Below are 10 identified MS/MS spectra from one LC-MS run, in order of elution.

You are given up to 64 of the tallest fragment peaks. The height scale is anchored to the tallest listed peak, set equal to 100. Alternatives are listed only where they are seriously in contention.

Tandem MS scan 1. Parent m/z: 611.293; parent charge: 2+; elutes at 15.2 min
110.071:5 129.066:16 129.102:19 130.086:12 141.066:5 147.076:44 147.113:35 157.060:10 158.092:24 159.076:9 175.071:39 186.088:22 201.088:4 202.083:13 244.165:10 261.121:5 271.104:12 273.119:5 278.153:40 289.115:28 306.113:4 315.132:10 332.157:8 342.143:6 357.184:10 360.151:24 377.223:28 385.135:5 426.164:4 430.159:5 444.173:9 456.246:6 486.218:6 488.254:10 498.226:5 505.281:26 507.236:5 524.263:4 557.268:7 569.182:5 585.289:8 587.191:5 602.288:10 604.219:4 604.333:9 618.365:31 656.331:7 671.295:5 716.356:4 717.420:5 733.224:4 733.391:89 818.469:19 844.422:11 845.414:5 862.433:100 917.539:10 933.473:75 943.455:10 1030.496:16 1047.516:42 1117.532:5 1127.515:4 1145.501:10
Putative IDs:
* SSNAEDIQVMK (99%)
PTMs: none; Monoisotopic mass: 1220.5707 Da; Measured neutral mass: 1220.571 Da
Identified fragments: y1 147.113; y2 278.153; y3 377.223; y4 505.281; y5 618.365; y6 733.391; y7 862.433; y8 933.473; y9 1047.516; y9(2+) 524.263; b2 175.071; b3 289.115; b4 360.151; b6 604.219; y1-18 129.102; y1-17 130.086; y4-17 488.254; y7-18 844.422; y7-17 845.414; y9-17 1030.496; b2-18 157.060; b3-18 271.104; b4-18 342.143; b6-17 587.191; a2 147.076; a3 261.121; a4 332.157; precursor-18(2+) 602.288; int(NA-28) 158.092; int(NA) 186.088; int(AE) 201.088; int(SN) 202.083; int(SNA) 273.119; int(NAE) 315.132; int(NAED) 430.159; int(DIQV) 456.246; int(EDIQ) 486.218

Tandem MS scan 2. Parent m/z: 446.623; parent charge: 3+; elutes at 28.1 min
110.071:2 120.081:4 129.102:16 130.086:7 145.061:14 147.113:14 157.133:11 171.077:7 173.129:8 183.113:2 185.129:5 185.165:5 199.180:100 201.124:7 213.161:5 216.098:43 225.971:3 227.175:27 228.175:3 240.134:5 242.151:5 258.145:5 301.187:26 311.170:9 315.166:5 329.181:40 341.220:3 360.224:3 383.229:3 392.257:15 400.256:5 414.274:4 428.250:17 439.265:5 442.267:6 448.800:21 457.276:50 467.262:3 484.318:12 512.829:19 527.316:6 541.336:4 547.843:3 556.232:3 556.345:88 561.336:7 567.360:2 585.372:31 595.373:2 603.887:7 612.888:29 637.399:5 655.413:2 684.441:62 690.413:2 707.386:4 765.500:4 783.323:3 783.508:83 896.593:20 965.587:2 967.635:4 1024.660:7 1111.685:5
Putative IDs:
* ILSGAIVVKPNVK (99%)
PTMs: none; Monoisotopic mass: 1336.8442 Da; Measured neutral mass: 1336.847 Da
Identified fragments: y1 147.113; y3 360.224; y4 457.276; y5 585.372; y6 684.441; y7 783.508; y7(2+) 392.257; y8 896.593; y8(2+) 448.800; y9 967.635; y9(2+) 484.318; y10 1024.660; y10(2+) 512.829; y11 1111.685; y11(2+) 556.345; y12(2+) 612.888; b2 227.175; b5 442.267; y1-18 129.102; y1-17 130.086; y4-18 439.265; y12-18(2+) 603.887; a2 199.180; a5 414.274; int(SG) 145.061; int(AI-28) 157.133; int(LS-28) 173.129; int(LS-18) 183.113; int(AI) 185.129; int(IV-28) 185.165; int(LS) 201.124; int(IV) 213.161; int(SGA) 216.098; int(LSG-18) 240.134; int(GAI) 242.151; int(LSG) 258.145; int(PNV) 311.170; int(LSGA) 329.181; int(GAIV) 341.220

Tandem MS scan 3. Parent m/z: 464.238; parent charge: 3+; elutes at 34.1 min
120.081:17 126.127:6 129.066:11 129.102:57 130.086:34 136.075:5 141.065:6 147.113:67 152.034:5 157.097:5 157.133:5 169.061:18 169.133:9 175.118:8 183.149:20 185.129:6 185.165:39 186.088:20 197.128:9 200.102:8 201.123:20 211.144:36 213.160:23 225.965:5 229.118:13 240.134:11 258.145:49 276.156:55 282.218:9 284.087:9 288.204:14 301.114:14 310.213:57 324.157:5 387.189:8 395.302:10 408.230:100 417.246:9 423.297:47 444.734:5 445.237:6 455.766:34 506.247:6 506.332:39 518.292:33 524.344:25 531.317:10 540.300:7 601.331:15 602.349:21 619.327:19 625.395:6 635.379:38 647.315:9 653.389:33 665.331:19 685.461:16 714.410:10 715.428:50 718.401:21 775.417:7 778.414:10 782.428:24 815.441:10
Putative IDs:
* GQDLAQLM(ox)TEIR (90%)
PTMs: oxidation on M8; Monoisotopic mass: 1389.6922 Da; Measured neutral mass: 1389.692 Da
Identified fragments: y1 175.118; y2 288.204; y3 417.246; y4 518.292; y5 665.331; y6 778.414; b2 186.088; b3 301.114; y5-64 601.331; y5-18 647.315; y5-18(2+) 324.157; y6-64 714.410; y7-18(2+) 444.734; b2-17 169.061; b3-17 284.087; y7-18(2+) iso1 445.237

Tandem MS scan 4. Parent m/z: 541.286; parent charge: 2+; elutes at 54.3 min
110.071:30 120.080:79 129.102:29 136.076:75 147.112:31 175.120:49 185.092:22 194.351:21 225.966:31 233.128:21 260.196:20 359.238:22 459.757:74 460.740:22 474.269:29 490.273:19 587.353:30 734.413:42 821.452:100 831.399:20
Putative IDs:
* YPSFIDALR (99%)
PTMs: none; Monoisotopic mass: 1080.5604 Da; Measured neutral mass: 1080.557 Da
Identified fragments: y1 175.120; y3 359.238; y4 474.269; y5 587.353; y7 821.452; y8(2+) 459.757; a2 233.128; int(PS) 185.092; immonium F 120.080; immonium Y 136.076

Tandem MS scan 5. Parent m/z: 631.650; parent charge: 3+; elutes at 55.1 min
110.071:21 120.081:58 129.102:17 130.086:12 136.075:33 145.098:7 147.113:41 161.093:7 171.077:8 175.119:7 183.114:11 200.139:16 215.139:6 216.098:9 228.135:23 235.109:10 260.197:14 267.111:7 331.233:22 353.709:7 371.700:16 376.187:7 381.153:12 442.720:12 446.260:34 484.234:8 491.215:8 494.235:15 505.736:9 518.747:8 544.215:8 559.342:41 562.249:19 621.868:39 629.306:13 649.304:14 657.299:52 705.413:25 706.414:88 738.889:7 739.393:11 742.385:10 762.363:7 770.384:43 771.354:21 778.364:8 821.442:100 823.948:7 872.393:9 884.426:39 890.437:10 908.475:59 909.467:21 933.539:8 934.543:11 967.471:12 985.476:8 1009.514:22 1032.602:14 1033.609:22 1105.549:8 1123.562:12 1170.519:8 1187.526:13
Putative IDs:
* LNEHYINTSDFLDAIK (99%)
PTMs: none; Monoisotopic mass: 1891.9316 Da; Protein: isocitrate dehydrogenase (NADP(+)) (LOC118302645, A0A8D3CNK2); Position in protein: 557-572; Organism: Scophthalmus maximus; Measured neutral mass: 1891.928 Da
Identified fragments: y1 147.113; y2 260.197; y3 331.233; y4 446.260; y5 559.342; y6 706.414; y6(2+) 353.709; y7 821.442; y8 908.475; y9 1009.514; y10 1123.562; y15(2+) 890.437; b2 228.135; b4 494.235; b5 657.299; b6 770.384; b7 884.426; b7(2+) 442.720; b8 985.476; b10 1187.526; y1-18 129.102; y1-17 130.086; y10-18 1105.549; b8-18 967.471; b8-18(2+) 484.234; b10-17 1170.519; a2 200.139; a5 629.306; a6 742.385; int(NT) 216.098; int(DFL) 376.187; int(NEH) 381.153; int(DFLD) 491.215; int(NEHY) 544.215; immonium H 110.071; immonium F 120.081; immonium Y 136.075

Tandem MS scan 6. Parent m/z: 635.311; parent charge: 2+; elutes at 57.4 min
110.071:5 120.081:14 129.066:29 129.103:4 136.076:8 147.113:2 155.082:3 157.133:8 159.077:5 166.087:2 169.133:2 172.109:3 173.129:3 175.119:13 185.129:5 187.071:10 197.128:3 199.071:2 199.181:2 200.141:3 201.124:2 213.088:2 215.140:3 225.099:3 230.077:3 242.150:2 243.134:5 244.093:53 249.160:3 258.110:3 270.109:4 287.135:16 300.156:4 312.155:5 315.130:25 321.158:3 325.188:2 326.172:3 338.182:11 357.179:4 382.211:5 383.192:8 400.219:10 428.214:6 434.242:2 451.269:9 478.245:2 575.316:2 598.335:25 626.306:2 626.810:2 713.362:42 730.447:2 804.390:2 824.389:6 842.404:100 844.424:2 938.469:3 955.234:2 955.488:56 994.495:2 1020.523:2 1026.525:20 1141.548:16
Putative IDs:
* GADALEDFLYR (99%)
PTMs: none; Monoisotopic mass: 1268.6037 Da; Measured neutral mass: 1268.607 Da
Identified fragments: y1 175.119; y2 338.182; y3 451.269; y4 598.335; y5 713.362; y6 842.404; y7 955.488; y7(2+) 478.245; y8 1026.525; y9 1141.548; b2 129.066; b3 244.093; b4 315.130; b5 428.214; y2-17 321.158; y3-17 434.242; y6-18 824.389; y7-17 938.469; a4 287.135; a5 400.219; precursor-18(2+) 626.306; int(AL-28) 157.133; int(AD-28) 159.077; int(AL) 185.129; int(AD) 187.071; int(LE-28) 215.140; int(LE) 243.134; int(ADA) 258.110; int(DAL) 300.156; immonium F 120.081; immonium Y 136.076; precursor-18(2+) iso1 626.810

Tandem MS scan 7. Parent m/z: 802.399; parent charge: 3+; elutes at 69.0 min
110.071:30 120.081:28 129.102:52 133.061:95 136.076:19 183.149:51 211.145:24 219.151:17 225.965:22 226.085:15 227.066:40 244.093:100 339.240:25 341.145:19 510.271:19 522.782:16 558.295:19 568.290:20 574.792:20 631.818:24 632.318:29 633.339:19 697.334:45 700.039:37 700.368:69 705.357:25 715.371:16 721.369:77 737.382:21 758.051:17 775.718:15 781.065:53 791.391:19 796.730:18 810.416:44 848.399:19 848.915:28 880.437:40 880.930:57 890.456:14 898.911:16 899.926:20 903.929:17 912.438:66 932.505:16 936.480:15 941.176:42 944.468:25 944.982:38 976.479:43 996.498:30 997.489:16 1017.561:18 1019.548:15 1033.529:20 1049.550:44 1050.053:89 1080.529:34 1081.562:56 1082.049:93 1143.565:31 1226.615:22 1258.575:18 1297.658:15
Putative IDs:
* DQPIKPLDHAM(ox)FWIEFVM(ox)R (99%)
PTMs: oxidation on M11 and oxidation on M18; Monoisotopic mass: 2404.1708 Da; Measured neutral mass: 2404.175 Da
Identified fragments: y4 568.290; y5 697.334; y6 810.416; y7 996.498; y8 1143.565; y14(2+) 912.438; y15(2+) 976.479; y17(2+) 1081.562; y17(3+) 721.369; b2 244.093; b3 341.145; b9(2+) 522.782; b10(2+) 558.295; b11(2+) 631.818; b12(2+) 705.357; y5-64 633.339; y7-64 932.505; y14-64(2+) 880.437; y14-17(2+) 903.929; y17-64(2+) 1049.550; b2-18 226.085; b2-17 227.066; b8-17 890.456; b17-18(2+) 1033.529; precursor-64(3+) 781.065; precursor-17(3+) 796.730; int(PIK) 339.240; immonium H 110.071; immonium F 120.081; b11(2+) iso1 632.318; y17-64(2+) iso1 1050.053

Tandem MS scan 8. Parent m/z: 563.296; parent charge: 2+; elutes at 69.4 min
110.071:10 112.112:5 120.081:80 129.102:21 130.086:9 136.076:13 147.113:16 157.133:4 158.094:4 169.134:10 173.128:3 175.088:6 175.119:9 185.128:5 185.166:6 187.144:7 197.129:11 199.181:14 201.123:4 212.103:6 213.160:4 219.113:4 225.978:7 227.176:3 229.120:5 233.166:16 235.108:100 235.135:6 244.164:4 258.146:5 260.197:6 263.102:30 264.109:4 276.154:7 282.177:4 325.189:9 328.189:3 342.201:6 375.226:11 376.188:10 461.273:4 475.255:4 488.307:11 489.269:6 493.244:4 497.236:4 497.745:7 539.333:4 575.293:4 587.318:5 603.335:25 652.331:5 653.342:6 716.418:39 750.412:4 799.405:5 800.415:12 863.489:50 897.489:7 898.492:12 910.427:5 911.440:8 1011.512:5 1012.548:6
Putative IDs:
* DFFIDLVEK (99%)
PTMs: none; Monoisotopic mass: 1124.5754 Da; Measured neutral mass: 1124.577 Da
Identified fragments: y1 147.113; y2 276.154; y3 375.226; y4 488.307; y5 603.335; y6 716.418; y7 863.489; b2 263.102; y1-18 129.102; y1-17 130.086; y2-18 258.146; a2 235.108; int(LV-28) 185.166; int(ID-28) 201.123; int(LV) 213.160; int(ID) 229.120; int(DLV) 328.189; int(IDL) 342.201; int(FID) 376.188; int(FIDL) 489.269; immonium F 120.081

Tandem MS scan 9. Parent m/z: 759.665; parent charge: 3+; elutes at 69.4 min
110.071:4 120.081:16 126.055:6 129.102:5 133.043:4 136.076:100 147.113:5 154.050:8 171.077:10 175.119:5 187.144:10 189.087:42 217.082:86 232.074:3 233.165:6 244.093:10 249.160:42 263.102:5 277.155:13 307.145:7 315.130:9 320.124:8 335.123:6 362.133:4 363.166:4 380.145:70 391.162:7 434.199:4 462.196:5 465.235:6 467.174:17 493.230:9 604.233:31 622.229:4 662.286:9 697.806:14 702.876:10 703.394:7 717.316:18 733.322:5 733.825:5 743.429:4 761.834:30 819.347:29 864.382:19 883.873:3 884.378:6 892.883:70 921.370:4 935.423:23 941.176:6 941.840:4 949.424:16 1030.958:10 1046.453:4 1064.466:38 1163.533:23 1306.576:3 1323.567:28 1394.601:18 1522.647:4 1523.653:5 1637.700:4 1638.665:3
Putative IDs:
* SEYIFDGAAC(cam)VEAFLHC(cam)C(cam)K (99%)
PTMs: carbamidomethylation on C10, carbamidomethylation on C17 and carbamidomethylation on C18; Monoisotopic mass: 2275.9700 Da; Measured neutral mass: 2275.973 Da
Identified fragments: y1 147.113; y2 307.145; y3 467.174; y4 604.233; y5 717.316; y6 864.382; y7 935.423; y8 1064.466; y9 1163.533; y10 1323.567; y10(2+) 662.286; y11 1394.601; y11(2+) 697.806; y12(2+) 733.322; y13 1522.647; y13(2+) 761.834; y14 1637.700; y14(2+) 819.347; y15(2+) 892.883; y16(2+) 949.424; y17(2+) 1030.958; b2 217.082; b3 380.145; b4 493.230; y1-18 129.102; y8-18 1046.453; y15-18(2+) 883.873; b3-18 362.133; a2 189.087; a4 465.235; int(AC(cam)) 232.074; int(DGA) 244.093; int(YI-28) 249.160; int(FD) 263.102; int(YI) 277.155; int(DGAA) 315.130; int(FDG) 320.124; int(FDGA) 391.162; immonium H 110.071; immonium F 120.081; immonium C(cam) 133.043; immonium Y 136.076; y12(2+) iso1 733.825; y15-18(2+) iso1 884.378; y13 iso1 1523.653

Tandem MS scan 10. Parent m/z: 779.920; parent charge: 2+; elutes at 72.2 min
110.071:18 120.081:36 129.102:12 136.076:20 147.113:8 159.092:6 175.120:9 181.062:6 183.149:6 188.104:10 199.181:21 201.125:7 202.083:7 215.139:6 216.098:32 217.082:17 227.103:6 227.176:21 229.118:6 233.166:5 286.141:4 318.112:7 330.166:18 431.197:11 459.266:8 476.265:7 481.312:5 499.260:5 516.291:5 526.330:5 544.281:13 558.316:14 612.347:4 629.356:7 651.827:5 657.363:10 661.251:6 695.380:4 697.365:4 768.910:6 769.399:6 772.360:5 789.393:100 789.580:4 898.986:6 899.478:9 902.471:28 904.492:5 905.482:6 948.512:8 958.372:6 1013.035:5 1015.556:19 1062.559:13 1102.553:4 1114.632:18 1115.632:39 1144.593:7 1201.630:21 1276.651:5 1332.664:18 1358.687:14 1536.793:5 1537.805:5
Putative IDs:
* LLMGELLPTDGMIR (99%)
PTMs: none; Monoisotopic mass: 1557.8259 Da; Measured neutral mass: 1557.825 Da
Identified fragments: y1 175.120; y4 476.265; y7 789.393; y8 902.471; y9 1015.556; y10 1144.593; y11 1201.630; y12 1332.664; b2 227.176; b5 544.281; b6 657.363; y7-17 772.360; a2 199.181; int(MGE) 318.112; int(LMGE) 431.197

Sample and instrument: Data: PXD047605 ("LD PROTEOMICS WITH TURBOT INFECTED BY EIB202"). Species of origin: Scophthalmus maximus. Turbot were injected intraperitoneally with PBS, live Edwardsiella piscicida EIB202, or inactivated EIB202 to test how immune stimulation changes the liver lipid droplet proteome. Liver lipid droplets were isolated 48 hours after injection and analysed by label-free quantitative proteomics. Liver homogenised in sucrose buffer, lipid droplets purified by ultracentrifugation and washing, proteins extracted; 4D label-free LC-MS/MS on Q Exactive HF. Experimental condition: material: liver lipid droplets; time: 48 hours post-injection; treatment: PBS injection (control). The peptides result from digestion with trypsin. The measurements used Q Exactive HF as the mass spectrometer and HCD for fragmentation.